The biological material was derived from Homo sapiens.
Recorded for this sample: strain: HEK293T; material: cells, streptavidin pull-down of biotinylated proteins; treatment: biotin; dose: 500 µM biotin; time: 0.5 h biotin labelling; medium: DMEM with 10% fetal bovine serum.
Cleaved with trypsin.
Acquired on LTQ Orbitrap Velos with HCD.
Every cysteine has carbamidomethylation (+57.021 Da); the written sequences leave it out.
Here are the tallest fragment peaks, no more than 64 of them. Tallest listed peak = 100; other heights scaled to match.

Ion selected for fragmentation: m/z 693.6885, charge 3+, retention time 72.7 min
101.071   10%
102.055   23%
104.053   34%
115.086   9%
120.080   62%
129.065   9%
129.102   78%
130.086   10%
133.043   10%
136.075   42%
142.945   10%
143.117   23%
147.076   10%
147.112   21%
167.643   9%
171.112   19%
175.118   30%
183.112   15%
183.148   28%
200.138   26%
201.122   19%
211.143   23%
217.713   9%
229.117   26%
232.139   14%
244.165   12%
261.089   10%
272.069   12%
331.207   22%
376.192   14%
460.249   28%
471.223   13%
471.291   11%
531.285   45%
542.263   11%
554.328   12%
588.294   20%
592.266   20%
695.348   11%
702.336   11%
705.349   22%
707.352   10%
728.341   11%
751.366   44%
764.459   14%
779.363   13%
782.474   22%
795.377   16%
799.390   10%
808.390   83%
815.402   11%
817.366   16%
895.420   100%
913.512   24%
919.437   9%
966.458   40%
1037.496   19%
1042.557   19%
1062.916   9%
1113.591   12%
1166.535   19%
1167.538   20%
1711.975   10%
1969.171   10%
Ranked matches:
1) AKTGLTPLMEAASGGYAEVGR - 0.99
Modified residues: none; Calculated monoisotopic mass: 2078.0466 Da; Precursor mass error: -1.4 ppm; Bonds covered: 14 of 20
Explained peaks: imm(E) (102.055); imm(M) (104.053); imm(Y) (136.075); internal GL-CO (143.117); internal GL (171.112); y1 (175.118); b2-NH3 (183.112); internal PL-CO (183.148); b2 (200.138); internal EV-CO (201.122); internal PL (211.143); internal EV (229.117); y2 (232.139); internal ME (261.089); y3 (331.207); y7^2+ (376.192); y4 (460.249); internal PLME (471.223); b5 (471.291); y5 (531.285); internal PLMEA (542.263); b6-H2O (554.328); y7 (751.366); b8-H2O (764.459); b8 (782.474); y8 (808.390); y9 (895.420); b9 (913.512); y10 (966.458); y11 (1037.496); b10 (1042.557); b11 (1113.591); y12 (1166.535); y12 iso1 (1167.538)